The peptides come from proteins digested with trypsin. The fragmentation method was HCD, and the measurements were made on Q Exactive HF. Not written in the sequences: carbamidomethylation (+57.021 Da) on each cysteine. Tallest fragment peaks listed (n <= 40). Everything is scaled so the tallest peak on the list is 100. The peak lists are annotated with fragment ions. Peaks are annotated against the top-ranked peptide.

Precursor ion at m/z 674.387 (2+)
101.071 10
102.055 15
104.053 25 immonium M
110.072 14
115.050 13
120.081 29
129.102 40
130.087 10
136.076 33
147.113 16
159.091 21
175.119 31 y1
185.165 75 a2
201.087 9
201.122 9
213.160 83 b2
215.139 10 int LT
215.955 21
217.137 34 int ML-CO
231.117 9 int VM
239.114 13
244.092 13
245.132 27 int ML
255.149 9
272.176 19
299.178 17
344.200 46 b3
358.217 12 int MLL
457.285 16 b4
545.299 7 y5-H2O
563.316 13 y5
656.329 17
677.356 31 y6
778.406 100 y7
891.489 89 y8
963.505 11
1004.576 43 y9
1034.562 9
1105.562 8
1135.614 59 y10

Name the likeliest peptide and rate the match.
LVMLLTNSSTIR - very high

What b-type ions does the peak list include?
b2, b3 and b4.

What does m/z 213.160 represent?
Peak m/z 213.160 -> b2: the first 2 residues (LV), charge 1+.

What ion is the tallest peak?
Assignment for m/z 778.406: y7, i.e. the last 7 residues (TNSSTIR), charge 1+.